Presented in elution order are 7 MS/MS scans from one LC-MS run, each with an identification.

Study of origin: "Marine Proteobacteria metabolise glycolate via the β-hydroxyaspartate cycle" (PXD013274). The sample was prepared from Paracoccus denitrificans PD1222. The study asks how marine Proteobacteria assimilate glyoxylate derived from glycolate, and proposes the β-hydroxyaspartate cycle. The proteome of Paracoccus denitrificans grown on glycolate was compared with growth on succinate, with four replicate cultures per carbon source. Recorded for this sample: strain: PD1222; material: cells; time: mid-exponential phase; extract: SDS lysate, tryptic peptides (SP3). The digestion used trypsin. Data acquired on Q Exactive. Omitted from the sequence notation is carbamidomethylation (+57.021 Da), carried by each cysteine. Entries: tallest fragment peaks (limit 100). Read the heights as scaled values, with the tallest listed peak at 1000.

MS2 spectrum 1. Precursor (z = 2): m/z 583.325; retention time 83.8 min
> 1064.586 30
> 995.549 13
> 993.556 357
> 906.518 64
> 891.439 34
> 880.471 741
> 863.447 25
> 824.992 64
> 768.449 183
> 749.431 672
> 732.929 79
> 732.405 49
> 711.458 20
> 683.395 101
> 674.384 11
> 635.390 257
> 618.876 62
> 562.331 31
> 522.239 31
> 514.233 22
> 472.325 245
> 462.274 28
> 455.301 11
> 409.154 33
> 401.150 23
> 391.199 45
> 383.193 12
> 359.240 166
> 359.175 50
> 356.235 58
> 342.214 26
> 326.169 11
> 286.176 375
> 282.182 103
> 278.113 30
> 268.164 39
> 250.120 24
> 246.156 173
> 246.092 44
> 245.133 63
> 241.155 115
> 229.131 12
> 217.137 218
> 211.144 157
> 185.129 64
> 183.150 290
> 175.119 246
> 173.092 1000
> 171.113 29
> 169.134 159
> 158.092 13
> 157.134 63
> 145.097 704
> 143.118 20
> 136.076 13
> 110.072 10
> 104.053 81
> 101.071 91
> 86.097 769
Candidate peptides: {"TALMNYLIAR": "99%"}
Species: Paracoccus denitrificans
Peak assignments: 86.097: imm. L/I | 104.053: imm. M | 136.076: imm. Y | 145.097: a2 | 157.134: int. AL-CO | 158.092: y1-NH3 | 173.092: b2 | 175.119: y1 | 185.129: int. AL | 217.137: int. LM-CO | 229.131: y2-NH3 | 245.133: int. LM | 246.092: int. MN | 246.156: y2 | 250.120: int. NY-CO | 268.164: b3-H2O | 278.113: int. NY | 286.176: b3 | 342.214: y3-NH3 | 359.175: int. LMN | 359.240: y3 | 391.199: int. NYL | 409.154: int. MNY | 455.301: y4-NH3 | 472.325: y4 | 514.233: b5-NH3 | 522.239: int. LMNY | 635.390: y5 | 732.405: y6-NH3 | 749.431: y6 | 863.447: y7-NH3 | 880.471: y7 | 993.556: y8 | 1064.586: y9

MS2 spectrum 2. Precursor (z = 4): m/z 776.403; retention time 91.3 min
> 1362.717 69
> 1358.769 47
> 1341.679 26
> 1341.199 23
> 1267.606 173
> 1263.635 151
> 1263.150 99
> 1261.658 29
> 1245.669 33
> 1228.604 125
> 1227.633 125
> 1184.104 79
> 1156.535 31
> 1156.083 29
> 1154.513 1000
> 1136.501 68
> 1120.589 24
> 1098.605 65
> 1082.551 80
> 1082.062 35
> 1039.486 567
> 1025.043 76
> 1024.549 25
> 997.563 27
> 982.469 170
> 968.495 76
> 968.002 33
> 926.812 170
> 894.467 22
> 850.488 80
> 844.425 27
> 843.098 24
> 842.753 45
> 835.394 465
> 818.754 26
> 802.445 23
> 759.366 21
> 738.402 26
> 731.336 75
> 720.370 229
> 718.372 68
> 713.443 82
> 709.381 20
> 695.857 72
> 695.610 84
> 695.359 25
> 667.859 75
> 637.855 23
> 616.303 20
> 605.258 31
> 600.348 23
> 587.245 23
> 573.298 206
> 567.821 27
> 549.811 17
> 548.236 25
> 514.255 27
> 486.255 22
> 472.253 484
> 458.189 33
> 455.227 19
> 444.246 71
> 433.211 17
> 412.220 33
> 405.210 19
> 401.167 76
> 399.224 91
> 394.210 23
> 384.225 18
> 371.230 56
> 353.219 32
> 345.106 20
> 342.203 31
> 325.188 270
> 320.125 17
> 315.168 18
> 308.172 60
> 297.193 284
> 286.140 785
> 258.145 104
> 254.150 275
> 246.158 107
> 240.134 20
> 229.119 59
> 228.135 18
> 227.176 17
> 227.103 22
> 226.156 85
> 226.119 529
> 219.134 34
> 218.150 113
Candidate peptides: {"GAPVPGVASGFDLSEDKLTYTFHLRPEAK": "99%"}
Peak assignments: 218.150: y2 | 226.119: b3 | 228.135: int. GVA | 240.134: int. VAS-H2O | 254.150: int. VPG | 258.145: int. VAS | 297.193: a4 | 315.168: int. GVAS | 320.125: int. GFD | 325.188: b4 | 353.219: int. VPGV | 412.220: int. PGVAS | 433.211: int. GFDL | 444.246: y4 | 486.255: int. EDKL | 549.811: y9^2 | 600.348: y5 | 713.443: y6 | 738.402: y12^2 | 802.445: y13^2 | 818.754: y21^3 | 850.488: y7 | 894.467: y24^3 | 926.812: y25^3 | 968.002: y16^2 | 997.563: y8 | 1024.549: y17^2 | 1082.062: y18^2 | 1098.605: y9 | 1184.104: y20^2 | 1227.633: y21^2 | 1261.658: y10 | 1263.150: y22^2 | 1341.199: y24^2 | 1362.717: y11

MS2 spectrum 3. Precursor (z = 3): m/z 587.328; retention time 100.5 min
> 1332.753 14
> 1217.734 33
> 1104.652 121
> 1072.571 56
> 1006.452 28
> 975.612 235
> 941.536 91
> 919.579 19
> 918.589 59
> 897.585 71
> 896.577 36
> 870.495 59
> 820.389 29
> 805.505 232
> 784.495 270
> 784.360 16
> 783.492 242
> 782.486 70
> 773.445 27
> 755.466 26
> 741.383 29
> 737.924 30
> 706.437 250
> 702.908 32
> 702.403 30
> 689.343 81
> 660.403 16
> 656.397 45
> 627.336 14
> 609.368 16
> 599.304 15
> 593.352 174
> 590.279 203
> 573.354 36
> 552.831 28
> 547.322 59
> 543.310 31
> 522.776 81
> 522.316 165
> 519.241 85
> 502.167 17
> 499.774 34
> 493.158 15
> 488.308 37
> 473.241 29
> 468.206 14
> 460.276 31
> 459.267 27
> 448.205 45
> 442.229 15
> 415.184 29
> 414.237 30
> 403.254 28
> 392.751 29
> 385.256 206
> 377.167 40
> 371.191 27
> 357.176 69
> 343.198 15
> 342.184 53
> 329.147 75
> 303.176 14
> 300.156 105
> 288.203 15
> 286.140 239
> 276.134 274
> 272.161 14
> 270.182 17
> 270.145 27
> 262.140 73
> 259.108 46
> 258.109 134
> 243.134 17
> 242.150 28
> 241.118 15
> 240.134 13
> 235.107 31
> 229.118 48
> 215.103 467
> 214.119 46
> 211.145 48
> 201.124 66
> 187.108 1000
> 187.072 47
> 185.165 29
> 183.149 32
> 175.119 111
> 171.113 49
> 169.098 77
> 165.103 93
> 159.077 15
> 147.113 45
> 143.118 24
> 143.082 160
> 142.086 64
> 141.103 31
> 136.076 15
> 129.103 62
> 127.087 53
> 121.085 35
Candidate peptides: {"DVAAADLEGLVLAHPLR": "99%"}
Species: Paracoccus denitrificans
Peak assignments: 143.082: int. AA | 143.118: int. VA-CO | 159.077: int. AD-CO | 171.113: int. VA | 175.119: y1 | 183.149: int. PL-CO | 187.072: int. AD | 187.108: a2 | 201.124: int. DL-CO | 211.145: int. PL | 214.119: int. AAA | 215.103: b2 | 229.118: int. DL | 242.150: int. VAA | 243.134: int. LE | 258.109: int. AAD | 270.182: int. GLV | 286.140: b3 | 288.203: y2 | 300.156: int. ADL | 329.147: int. AAAD | 357.176: b4 | 371.191: int. AADL | 385.256: y3 | 403.254: y7^2 | 415.184: int. DLEG | 488.308: y9^2 | 522.316: y4 | 552.831: y10^2 | 593.352: y5 | 609.368: y11^2 | 702.403: y13^2 | 702.908: y13^2 13C | 706.437: y6 | 737.924: y14^2 | 773.445: y15^2 | 805.505: y7 | 918.589: y8 | 975.612: y9 | 1104.652: y10 | 1217.734: y11 | 1332.753: y12

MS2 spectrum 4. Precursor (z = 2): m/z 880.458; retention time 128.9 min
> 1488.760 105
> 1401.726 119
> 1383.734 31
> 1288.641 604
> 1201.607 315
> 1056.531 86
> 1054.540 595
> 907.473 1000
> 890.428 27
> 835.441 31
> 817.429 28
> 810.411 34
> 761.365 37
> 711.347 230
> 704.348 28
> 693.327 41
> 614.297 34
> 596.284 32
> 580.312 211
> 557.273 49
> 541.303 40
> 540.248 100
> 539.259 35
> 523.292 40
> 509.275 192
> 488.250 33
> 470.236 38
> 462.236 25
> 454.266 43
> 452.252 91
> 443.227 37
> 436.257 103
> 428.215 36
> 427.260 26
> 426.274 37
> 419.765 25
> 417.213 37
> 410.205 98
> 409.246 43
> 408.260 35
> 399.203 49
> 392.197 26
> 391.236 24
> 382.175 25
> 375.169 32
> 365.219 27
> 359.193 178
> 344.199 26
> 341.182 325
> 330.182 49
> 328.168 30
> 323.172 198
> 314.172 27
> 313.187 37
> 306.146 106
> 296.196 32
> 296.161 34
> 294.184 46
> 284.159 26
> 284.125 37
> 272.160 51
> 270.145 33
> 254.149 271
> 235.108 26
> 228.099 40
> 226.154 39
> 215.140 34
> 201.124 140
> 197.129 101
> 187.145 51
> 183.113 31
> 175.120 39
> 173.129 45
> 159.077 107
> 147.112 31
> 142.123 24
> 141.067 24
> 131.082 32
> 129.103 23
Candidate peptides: {"GTLSLSFFPVMAGSAFK": "99%"}
Species: Paracoccus denitrificans
Peak assignments: 129.103: y1-H2O | 131.082: a2 | 141.067: b2-H2O | 147.112: y1 | 159.077: b2 | 173.129: int. LS-CO | 183.113: int. LS-H2O | 187.145: int. TL-CO | 197.129: int. PV | 201.124: int. LS | 215.140: int. TL | 235.108: int. SF | 254.149: b3-H2O | 272.160: b3 | 294.184: y2 | 306.146: int. SAF | 328.168: int. PVM | 341.182: b4-H2O | 344.199: int. FPV | 359.193: b4 | 365.219: y3 | 382.175: int. SFF | 392.197: int. FFP | 452.252: y4 | 454.266: b5-H2O | 509.275: y5 | 541.303: b6-H2O | 580.312: y6 | 711.347: y7 | 810.411: y8 | 835.441: b8-H2O | 907.473: y9 | 1054.540: y10 | 1201.607: y11 | 1288.641: y12 | 1401.726: y13 | 1488.760: y14

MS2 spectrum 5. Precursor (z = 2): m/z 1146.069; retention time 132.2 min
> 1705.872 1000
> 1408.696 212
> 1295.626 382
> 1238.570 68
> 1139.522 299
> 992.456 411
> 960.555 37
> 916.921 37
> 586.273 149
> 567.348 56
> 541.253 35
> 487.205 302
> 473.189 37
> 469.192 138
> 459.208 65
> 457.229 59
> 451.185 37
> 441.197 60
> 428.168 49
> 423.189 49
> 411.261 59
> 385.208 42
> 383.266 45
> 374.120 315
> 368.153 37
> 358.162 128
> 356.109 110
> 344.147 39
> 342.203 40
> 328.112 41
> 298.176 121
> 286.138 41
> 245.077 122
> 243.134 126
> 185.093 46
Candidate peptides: {"EDELVPSLIGVFPGANWYER": "90%"}
Species: Paracoccus denitrificans
Peak assignments: 185.093: int. PS | 243.134: int. EL | 245.077: b2 | 298.176: int. PSL | 342.203: int. ELV | 356.109: b3-H2O | 358.162: int. DEL | 374.120: b3 | 383.266: int. LIGV | 411.261: int. PSLI | 457.229: int. DELV | 459.208: a4 | 469.192: b4-H2O | 487.205: b4 | 567.348: int. PSLIGV | 586.273: b5 | 992.456: y8 | 1139.522: y9 | 1295.626: y11 | 1408.696: y12 | 1705.872: y15

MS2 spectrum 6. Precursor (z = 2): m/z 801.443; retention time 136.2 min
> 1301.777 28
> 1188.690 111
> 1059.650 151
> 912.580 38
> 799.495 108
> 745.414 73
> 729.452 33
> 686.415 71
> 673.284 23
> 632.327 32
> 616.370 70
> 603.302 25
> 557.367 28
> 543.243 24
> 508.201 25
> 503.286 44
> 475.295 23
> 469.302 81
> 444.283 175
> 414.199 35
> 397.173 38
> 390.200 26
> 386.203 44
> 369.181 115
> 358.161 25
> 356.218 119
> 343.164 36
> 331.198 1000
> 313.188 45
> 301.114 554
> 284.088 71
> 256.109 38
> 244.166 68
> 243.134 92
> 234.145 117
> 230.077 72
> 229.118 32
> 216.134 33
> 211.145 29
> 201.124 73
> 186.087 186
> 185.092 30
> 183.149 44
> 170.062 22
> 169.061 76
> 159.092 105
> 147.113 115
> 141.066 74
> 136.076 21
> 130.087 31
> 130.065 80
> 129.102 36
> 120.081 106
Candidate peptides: {"ANDLEFLLEIIPSK": "99%"}
Species: Paracoccus denitrificans
Peak assignments: 120.081: imm. F | 129.102: y1-H2O | 130.087: y1-NH3 | 147.113: y1 | 169.061: b2-NH3 | 170.062: b2-NH3 13C | 183.149: int. IP-CO | 185.092: int. PS | 186.087: b2 | 201.124: int. DL-CO | 211.145: int. IP | 216.134: y2-H2O | 229.118: int. DL | 230.077: int. ND | 234.145: y2 | 243.134: int. LE | 284.088: b3-NH3 | 301.114: b3 | 313.188: y3-H2O | 331.198: y3 | 343.164: int. NDL | 356.218: int. LLE | 358.161: int. DLE | 386.203: a4 | 397.173: b4-NH3 | 414.199: b4 | 444.283: y4 | 469.302: int. LLEI | 503.286: int. LEFL | 543.243: b5 | 557.367: y5 | 673.284: b6-NH3 | 686.415: y6 | 799.495: y7 | 912.580: y8 | 1059.650: y9 | 1188.690: y10 | 1301.777: y11

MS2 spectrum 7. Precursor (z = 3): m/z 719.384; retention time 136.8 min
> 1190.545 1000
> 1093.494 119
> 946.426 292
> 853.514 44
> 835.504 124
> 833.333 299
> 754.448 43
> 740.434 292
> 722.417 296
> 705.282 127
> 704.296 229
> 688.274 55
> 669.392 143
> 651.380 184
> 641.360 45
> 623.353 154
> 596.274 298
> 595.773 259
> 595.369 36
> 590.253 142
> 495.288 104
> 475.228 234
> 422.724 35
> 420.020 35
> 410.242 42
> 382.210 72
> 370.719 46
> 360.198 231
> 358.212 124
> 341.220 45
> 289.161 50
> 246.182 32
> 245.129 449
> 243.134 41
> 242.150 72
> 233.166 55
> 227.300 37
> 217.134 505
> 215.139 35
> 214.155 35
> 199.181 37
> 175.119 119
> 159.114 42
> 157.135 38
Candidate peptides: {"QLVSVAAALIPFLENDDANR": "99%"}
Species: Paracoccus denitrificans
Peak assignments: 175.119: y1 | 214.155: a2 | 215.139: int. LE-CO | 217.134: int. PF-CO | 242.150: b2 | 243.134: int. LE | 245.129: int. PF | 289.161: y2 | 341.220: b3 | 358.212: int. IPF | 360.198: y3 | 410.242: b4-H2O | 475.228: y4 | 590.253: y5 | 595.773: y10^2 | 596.274: y10^2 13C | 651.380: b7-H2O | 669.392: b7 | 704.296: y6 | 722.417: b8-H2O | 740.434: b8 | 833.333: y7 | 835.504: b9-H2O | 853.514: b9 | 946.426: y8 | 1093.494: y9 | 1190.545: y10